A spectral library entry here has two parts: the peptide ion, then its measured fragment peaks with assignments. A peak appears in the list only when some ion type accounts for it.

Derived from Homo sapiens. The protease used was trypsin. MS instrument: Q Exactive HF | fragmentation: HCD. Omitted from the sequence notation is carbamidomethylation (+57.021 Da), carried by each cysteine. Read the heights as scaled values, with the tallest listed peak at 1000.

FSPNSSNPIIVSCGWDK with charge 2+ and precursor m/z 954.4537
120.081 (rel. int. 85) F immonium
129.102 (rel. int. 251) y1-H2O
130.087 (rel. int. 78) y1-NH3
147.113 (rel. int. 133) y1
159.093 (rel. int. 104) W immonium
212.103 (rel. int. 410) int. PN
262.142 (rel. int. 77) y2
281.125 (rel. int. 116) int. SPN-H2O
299.135 (rel. int. 297) int. SPN
386.167 (rel. int. 99) int. SPNS
500.210 (rel. int. 257) int. PNSSN
505.240 (rel. int. 138) y4
665.273 (rel. int. 110) y5
716.300 (rel. int. 86) b7-H2O
717.292 (rel. int. 66) b7-NH3
734.305 (rel. int. 72) b7
752.302 (rel. int. 658) y6
837.401 (rel. int. 312) y15 2+
851.370 (rel. int. 519) y7
964.455 (rel. int. 308) y8
1077.542 (rel. int. 133) y9
1174.593 (rel. int. 1000) y10
1288.636 (rel. int. 173) y11
1375.674 (rel. int. 166) y12
1462.702 (rel. int. 134) y13
1576.741 (rel. int. 65) y14
Estimated confidence: firm